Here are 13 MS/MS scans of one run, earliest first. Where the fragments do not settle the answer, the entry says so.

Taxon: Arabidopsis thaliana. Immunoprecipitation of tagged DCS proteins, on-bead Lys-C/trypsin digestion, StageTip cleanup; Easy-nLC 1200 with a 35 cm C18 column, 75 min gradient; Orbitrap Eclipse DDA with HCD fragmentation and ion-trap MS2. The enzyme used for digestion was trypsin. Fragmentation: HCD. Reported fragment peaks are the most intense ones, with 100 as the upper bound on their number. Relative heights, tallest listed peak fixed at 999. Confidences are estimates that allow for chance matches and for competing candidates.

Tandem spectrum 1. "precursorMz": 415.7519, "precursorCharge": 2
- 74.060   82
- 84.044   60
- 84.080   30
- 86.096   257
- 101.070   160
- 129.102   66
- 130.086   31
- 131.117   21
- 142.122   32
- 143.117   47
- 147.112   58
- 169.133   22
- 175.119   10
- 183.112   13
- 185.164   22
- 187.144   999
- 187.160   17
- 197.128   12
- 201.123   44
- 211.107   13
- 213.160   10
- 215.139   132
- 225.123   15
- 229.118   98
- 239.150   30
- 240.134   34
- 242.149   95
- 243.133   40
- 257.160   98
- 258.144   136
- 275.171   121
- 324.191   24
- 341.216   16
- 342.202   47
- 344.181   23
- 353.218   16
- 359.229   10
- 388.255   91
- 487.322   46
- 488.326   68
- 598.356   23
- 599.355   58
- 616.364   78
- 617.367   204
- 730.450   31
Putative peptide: TLEVIQK
Chance of being right: 99%
Also possible: none
Cleavages seen: 5 of 6
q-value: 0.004
Matched peaks:
  147.112 y1
  275.171 y2
  388.255 y3
  487.322 y4
  616.364 y5
  215.139 b2
  344.181 b3
  129.102 y1-H2O
  130.086 y1-NH3
  257.160 y2-H2O
  258.144 y2-NH3
  598.356 y5-H2O
  197.128 b2-H2O
  74.060 a1
  187.144 a2
  185.164 int(VI-CO)
  201.123 int(EV-CO)
  211.107 int(EV-H2O)
  213.160 int(VI)
  225.123 int(LE-H2O)
  229.118 int(EV)
  242.149 int(IQ)
  243.133 int(LE)
  324.191 int(LEV-H2O)
  341.216 int(VIQ)
  342.202 int(LEV)
  84.044 immonium E-H2O
  84.080 immonium K-NH3
  86.096 immonium L/I
  101.070 immonium Q

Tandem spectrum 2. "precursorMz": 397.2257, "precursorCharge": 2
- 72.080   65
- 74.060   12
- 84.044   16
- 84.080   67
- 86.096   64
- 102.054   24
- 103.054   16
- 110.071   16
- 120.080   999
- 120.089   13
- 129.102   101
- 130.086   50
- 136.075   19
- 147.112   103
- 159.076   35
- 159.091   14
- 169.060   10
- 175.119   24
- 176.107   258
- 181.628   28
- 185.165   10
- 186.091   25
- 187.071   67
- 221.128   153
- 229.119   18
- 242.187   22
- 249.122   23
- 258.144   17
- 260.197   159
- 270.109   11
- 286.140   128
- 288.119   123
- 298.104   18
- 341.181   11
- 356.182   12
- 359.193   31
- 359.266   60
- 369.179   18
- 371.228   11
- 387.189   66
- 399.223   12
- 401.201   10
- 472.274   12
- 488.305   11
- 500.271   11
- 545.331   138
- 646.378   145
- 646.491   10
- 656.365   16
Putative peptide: FTGEVLK
Chance of being right: 99%
Also possible: none
Cleavages seen: 6 of 6
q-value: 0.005
Matched peaks:
  147.112 y1
  260.197 y2
  359.266 y3
  488.305 y4
  545.331 y5
  646.378 y6
  249.122 b2
  129.102 y1-H2O
  130.086 y1-NH3
  242.187 y2-H2O
  221.128 a2
  159.076 int(TG)
  169.060 int(GE-H2O)
  187.071 int(GE)
  229.119 int(EV)
  270.109 int(TGE-H2O)
  286.140 int(GEV)
  288.119 int(TGE)
  387.189 int(TGEV)
  399.223 int(GEVL)
  72.080 immonium V
  74.060 immonium T
  84.044 immonium E-H2O
  84.080 immonium K-NH3
  86.096 immonium L/I
  102.054 immonium E
  120.080 immonium F

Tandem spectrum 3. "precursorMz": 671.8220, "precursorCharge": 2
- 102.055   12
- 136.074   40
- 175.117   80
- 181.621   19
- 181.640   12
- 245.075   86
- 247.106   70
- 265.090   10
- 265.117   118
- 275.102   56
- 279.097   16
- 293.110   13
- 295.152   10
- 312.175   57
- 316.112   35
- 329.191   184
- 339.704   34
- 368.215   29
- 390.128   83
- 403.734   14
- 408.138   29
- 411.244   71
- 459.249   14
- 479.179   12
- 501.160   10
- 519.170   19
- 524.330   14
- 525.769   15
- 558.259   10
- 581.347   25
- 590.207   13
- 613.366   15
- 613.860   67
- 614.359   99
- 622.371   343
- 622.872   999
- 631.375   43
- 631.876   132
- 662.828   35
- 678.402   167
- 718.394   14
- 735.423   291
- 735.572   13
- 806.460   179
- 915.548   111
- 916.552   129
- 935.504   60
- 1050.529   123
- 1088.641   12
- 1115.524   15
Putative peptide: EYDEAGPGIVHR
Chance of being right: 99%
Also possible: none
Cleavages seen: 10 of 11
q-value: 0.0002
Matched peaks:
  175.117 y1
  312.175 y2
  411.244 y3
  524.330 y4
  581.347 y5
  678.402 y6
  339.704 y6^2+
  735.423 y7
  368.215 y7^2+
  806.460 y8
  403.734 y8^2+
  935.504 y9
  1050.529 y10
  525.769 y10^2+
  293.110 b2
  408.138 b3
  295.152 y2-NH3
  718.394 y7-NH3
  459.249 y9-H2O^2+
  275.102 b2-H2O
  390.128 b3-H2O
  519.170 b4-H2O
  590.207 b5-H2O
  102.055 a1
  265.117 a2
  316.112 int(DEA)
  479.179 int(YDEA)
  136.074 immonium Y

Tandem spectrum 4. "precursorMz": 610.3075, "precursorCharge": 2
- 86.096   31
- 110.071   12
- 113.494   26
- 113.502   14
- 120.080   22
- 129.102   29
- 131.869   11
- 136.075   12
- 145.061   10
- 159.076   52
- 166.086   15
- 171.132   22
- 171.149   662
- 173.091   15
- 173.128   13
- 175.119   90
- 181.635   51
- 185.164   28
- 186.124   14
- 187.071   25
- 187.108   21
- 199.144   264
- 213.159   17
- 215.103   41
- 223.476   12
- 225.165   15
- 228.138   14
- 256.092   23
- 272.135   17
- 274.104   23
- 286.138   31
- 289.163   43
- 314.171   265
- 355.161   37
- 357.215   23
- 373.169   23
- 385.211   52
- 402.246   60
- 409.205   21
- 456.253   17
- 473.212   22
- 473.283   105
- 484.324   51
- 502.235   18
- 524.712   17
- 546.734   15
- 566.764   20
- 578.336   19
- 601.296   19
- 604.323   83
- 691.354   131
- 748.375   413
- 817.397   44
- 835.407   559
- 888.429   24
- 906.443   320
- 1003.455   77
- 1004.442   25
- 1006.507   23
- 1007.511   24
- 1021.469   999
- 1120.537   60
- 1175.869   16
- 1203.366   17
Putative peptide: VVDASGSMALNR
Chance of being right: 99%
Also possible: none
Cleavages seen: 11 of 11
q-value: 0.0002
Matched peaks:
  175.119 y1
  289.163 y2
  402.246 y3
  473.283 y4
  604.323 y5
  691.354 y6
  748.375 y7
  835.407 y8
  906.443 y9
  1021.469 y10
  1120.537 y11
  199.144 b2
  314.171 b3
  385.211 b4
  272.135 y2-NH3
  456.253 y4-NH3
  817.397 y8-H2O
  409.205 y8-H2O^2+
  888.429 y9-H2O
  1003.455 y10-H2O
  1004.442 y10-NH3
  502.235 y10-H2O^2+
  171.149 a2
  357.215 a4
  601.296 prec-H2O^2+
  145.061 int(SG)
  159.076 int(AS)
  187.071 int(DA)
  187.108 int(VD-CO)
  215.103 int(VD)
  256.092 int(DAS-H2O)
  274.104 int(DAS)
  286.138 int(VDA)
  373.169 int(VDAS)
  86.096 immonium L/I

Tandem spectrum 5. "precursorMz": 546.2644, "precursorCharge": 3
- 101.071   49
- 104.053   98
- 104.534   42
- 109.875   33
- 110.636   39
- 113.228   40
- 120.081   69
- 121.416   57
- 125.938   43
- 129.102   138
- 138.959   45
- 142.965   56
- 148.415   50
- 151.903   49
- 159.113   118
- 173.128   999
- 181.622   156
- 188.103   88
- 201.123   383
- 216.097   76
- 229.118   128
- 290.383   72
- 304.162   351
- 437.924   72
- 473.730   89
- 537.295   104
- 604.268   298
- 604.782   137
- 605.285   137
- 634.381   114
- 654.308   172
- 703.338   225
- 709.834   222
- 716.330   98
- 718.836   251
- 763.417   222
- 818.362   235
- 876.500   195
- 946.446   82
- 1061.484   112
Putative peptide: TVEVFDKDVGQDER
Chance of being right: 99%
Also possible: none
Cleavages seen: 9 of 13
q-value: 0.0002
Matched peaks:
  304.162 y2
  604.268 y5
  703.338 y6
  818.362 y7
  946.446 y8
  473.730 y8^2+
  1061.484 y9
  604.782 y10^2+
  654.308 y11^2+
  718.836 y12^2+
  201.123 b2
  709.834 y12-H2O^2+
  173.128 a2
  229.118 int(VE)
  101.071 immonium Q
  120.081 immonium F
  605.285 y10^2+ isotope

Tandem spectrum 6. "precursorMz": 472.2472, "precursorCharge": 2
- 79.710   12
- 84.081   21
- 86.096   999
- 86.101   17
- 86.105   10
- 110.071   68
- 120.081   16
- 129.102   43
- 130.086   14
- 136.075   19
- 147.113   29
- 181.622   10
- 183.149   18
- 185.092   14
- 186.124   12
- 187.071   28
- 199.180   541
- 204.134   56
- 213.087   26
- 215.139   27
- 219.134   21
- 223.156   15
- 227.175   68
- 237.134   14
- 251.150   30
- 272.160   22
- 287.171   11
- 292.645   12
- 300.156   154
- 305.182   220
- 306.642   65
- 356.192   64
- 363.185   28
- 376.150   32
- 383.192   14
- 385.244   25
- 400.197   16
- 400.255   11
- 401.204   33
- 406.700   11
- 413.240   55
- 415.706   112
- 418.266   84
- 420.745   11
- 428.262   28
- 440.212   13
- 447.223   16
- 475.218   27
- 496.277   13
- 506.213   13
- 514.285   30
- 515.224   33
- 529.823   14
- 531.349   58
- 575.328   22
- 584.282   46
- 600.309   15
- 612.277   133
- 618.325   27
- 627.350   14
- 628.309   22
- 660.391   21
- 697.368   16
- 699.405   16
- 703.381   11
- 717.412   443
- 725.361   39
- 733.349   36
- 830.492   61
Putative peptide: IPDYVHIS
Chance of being right: 65%
Also possible: other [35%]
Matched peaks:
  219.134 y2
  356.192 y3
  618.325 y5
  733.349 y6
  415.706 y7^2+
  725.361 b6
  363.185 b6^2+
  600.309 y5-H2O
  406.700 y7-H2O^2+
  183.149 a2
  697.368 a6
  376.150 int(PDY)
  400.197 int(YVH)
  475.218 int(PDYV)
  515.224 int(DYVH)
  612.277 int(PDYVH)
  86.096 immonium L/I
  110.071 immonium H
  136.075 immonium Y

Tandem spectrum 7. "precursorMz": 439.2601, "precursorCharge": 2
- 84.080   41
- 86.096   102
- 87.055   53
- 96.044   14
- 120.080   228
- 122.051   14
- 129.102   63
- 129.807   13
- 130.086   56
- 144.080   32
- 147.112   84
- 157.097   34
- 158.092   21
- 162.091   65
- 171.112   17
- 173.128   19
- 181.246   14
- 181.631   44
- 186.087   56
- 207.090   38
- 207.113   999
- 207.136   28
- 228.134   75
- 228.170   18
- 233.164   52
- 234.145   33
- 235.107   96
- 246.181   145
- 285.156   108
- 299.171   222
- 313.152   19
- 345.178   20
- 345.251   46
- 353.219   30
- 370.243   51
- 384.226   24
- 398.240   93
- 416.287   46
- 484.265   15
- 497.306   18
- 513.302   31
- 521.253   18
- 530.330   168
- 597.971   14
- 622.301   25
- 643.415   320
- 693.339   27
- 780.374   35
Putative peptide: SFLNAVVK
Chance of being right: 99%
Also possible: none
Cleavages seen: 6 of 7
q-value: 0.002
Matched peaks:
  147.112 y1
  246.181 y2
  345.251 y3
  416.287 y4
  530.330 y5
  643.415 y6
  235.107 b2
  129.102 y1-H2O
  130.086 y1-NH3
  228.170 y2-H2O
  513.302 y5-NH3
  207.113 a2
  158.092 int(NA-CO)
  171.112 int(AV)
  186.087 int(NA)
  228.134 int(LN)
  285.156 int(NAV)
  299.171 int(LNA)
  384.226 int(NAVV)
  398.240 int(LNAV)
  84.080 immonium K-NH3
  86.096 immonium L/I
  87.055 immonium N
  120.080 immonium F

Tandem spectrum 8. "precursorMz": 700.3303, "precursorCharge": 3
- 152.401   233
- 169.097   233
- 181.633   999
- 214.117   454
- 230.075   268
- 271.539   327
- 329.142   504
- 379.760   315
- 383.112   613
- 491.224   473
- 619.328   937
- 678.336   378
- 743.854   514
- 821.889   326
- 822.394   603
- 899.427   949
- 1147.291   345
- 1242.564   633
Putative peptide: VNDQGVMIDDIGTHIDNSR
Chance of being right: 90%
Also possible: none
Cleavages seen: 8 of 18
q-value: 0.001
Matched peaks:
  491.224 y4
  899.427 y8
  1242.564 y11
  678.336 y12^2+
  743.854 y13^2+
  821.889 y15^2+
  214.117 b2
  329.142 b3
  230.075 int(ND)
  822.394 y15^2+ isotope

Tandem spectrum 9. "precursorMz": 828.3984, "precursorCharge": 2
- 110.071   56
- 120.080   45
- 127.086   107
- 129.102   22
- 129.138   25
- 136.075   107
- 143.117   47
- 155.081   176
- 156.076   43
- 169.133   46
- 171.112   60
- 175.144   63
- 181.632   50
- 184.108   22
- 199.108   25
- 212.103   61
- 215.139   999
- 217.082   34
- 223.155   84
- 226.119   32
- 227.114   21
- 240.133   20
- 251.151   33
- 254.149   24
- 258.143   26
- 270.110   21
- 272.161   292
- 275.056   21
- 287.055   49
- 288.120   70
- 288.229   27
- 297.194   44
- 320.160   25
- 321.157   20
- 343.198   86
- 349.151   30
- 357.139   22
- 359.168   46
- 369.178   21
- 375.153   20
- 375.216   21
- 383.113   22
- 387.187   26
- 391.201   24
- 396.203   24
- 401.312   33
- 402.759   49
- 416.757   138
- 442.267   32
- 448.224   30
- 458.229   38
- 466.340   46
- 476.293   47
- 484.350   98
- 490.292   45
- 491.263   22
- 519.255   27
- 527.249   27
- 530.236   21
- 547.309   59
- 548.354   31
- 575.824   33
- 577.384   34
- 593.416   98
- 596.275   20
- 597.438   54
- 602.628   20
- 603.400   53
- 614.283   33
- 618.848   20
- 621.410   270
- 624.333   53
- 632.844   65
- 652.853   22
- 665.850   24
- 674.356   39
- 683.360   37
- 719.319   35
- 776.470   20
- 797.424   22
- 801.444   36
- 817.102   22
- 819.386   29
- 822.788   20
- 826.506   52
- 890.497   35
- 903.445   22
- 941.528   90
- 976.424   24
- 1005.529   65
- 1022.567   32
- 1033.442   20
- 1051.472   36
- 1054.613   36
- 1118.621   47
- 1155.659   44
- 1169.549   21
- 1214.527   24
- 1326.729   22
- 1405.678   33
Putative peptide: AVSEASSSFGAGYVAGPV
Chance of being right: 99%
Also possible: none
Cleavages seen: 10 of 17
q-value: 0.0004
Matched peaks:
  215.139 y2
  272.161 y3
  343.198 y4
  442.267 y5
  171.112 b2
  258.143 b3
  387.187 b4
  458.229 b5
  719.319 b8
  1051.472 b12
  1214.527 b13
  254.149 y3-H2O
  240.133 b3-H2O
  369.178 b4-H2O
  527.249 b6-H2O
  614.283 b7-H2O
  976.424 b11-H2O
  143.117 a2
  819.386 prec-H2O^2+
  226.119 int(AGP)
  270.110 int(SEA-H2O)
  288.120 int(SEA)
  320.160 int(GYV)
  349.151 int(GAGY)
  375.153 int(SEAS)
  391.201 int(AGYV)
  120.080 immonium F
  136.075 immonium Y

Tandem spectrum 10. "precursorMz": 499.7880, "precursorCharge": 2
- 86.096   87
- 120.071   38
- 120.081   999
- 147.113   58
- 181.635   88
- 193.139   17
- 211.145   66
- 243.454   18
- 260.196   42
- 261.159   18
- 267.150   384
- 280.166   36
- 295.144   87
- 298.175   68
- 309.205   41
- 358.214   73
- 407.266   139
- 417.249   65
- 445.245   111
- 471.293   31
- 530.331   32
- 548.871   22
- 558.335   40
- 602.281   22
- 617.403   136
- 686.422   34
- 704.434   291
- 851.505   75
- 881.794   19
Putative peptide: FFSPIFLK
Chance of being right: 99%
Also possible: none
Cleavages seen: 6 of 7
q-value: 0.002
Matched peaks:
  147.113 y1
  260.196 y2
  407.266 y3
  617.403 y5
  309.205 y5^2+
  704.434 y6
  851.505 y7
  295.144 b2
  686.422 y6-H2O
  417.249 y7-H2O^2+
  267.150 a2
  211.145 int(PI)
  261.159 int(IF)
  280.166 int(SPI-H2O)
  298.175 int(SPI)
  358.214 int(PIF)
  445.245 int(FSPI)
  86.096 immonium L/I
  120.081 immonium F

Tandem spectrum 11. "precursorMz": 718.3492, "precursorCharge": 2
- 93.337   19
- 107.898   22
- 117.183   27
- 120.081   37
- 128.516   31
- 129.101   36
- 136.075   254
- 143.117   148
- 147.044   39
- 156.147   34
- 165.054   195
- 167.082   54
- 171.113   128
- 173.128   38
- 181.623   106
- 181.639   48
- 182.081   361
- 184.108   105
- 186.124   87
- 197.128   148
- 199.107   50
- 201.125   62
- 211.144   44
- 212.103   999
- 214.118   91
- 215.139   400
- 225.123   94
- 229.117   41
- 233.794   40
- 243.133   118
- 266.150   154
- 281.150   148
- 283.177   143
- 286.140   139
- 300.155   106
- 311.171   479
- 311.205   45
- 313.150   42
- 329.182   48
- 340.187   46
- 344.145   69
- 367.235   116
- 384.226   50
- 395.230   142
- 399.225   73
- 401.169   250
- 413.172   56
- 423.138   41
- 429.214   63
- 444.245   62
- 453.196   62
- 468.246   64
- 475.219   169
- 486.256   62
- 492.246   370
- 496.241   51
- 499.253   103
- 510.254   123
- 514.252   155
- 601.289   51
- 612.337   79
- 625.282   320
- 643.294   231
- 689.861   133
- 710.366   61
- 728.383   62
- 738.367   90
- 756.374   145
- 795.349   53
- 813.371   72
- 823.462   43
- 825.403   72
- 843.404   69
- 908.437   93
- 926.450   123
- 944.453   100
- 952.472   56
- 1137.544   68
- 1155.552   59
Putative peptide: EIGLDDISTPNVY
Chance of being right: 99%
Also possible: none
Cleavages seen: 9 of 12
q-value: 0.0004
Matched peaks:
  182.081 y1
  281.150 y2
  492.246 y4
  908.437 y8
  243.133 b2
  300.155 b3
  643.294 b6
  756.374 b7
  843.404 b8
  944.453 b9
  1155.552 b11
  475.219 y4-NH3
  225.123 b2-H2O
  395.230 b4-H2O
  510.254 b5-H2O
  625.282 b6-H2O
  738.367 b7-H2O
  825.403 b8-H2O
  926.450 b9-H2O
  1137.544 b11-H2O
  215.139 a2
  728.383 a7
  286.140 int(GLD)
  311.171 int(PNV)
  313.150 int(TPN)
  344.145 int(LDD)
  399.225 int(IGLD)
  401.169 int(GLDD)
  136.075 immonium Y

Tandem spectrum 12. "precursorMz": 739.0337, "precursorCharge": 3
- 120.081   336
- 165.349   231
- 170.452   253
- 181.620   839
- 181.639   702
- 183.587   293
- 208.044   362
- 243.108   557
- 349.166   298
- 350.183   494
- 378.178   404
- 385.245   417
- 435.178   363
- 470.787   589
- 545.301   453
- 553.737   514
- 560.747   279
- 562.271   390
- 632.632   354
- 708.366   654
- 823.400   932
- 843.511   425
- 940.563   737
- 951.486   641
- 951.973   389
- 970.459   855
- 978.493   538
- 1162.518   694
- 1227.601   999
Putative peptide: GGQAPGGHNVISGLFDYLQER
Chance of being right: 90%
Also possible: none
Cleavages seen: 7 of 20
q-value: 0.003
Matched peaks:
  545.301 y4
  708.366 y5
  823.400 y6
  970.459 y7
  1227.601 y10
  951.486 y17^2+
  243.108 b3
  562.271 y9-NH3^2+
  978.493 y18-NH3^2+
  120.081 immonium F

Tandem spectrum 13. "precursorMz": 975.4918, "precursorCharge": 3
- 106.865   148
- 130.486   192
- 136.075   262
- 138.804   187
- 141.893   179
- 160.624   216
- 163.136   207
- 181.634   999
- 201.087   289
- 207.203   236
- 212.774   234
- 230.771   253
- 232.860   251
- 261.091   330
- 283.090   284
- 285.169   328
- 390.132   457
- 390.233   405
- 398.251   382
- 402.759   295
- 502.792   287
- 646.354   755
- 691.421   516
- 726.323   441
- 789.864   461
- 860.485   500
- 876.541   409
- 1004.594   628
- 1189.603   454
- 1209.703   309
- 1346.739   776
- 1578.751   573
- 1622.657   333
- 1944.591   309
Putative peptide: QRIPPVLAELNDPMEETETIANASGVK as its M+2 isotope
Chance of being right: 60%
Also possible: QRIPPVLAELN[Deamidated]DPMEETETIANASGVK as its M+1 isotope [25%]
Matched peaks for the leading candidate:
  390.233 y4
  646.354 y7
  860.485 y9
  285.169 b2
  398.251 b3
  691.421 b6
  402.759 b7^2+
  1004.594 b9
  502.792 b9^2+
  1346.739 b12
  390.132 int(MEE)